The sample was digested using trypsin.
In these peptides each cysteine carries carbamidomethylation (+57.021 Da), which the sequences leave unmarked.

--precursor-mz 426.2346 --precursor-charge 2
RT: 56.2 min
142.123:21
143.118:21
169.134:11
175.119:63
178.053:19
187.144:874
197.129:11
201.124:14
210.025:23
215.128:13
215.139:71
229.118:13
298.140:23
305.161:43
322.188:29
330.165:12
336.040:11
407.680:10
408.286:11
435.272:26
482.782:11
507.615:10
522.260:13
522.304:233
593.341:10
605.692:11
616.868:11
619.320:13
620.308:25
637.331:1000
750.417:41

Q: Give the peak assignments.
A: 175.12 (y1); 187.14 (a2); 197.13 (b2-H2O); 201.12 (internal-SL); 215.14 (b2); 229.12 (internal-ID); 305.16 (y2-NH3); 322.19 (y2); 330.17 (b3); 435.27 (y3); 522.30 (y4); 619.32 (y5-H2O); 620.31 (y5-NH3); 637.33 (y5); 750.42 (y6)

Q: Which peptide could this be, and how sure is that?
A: TIDSLFR
Certainty: almost certain, 99%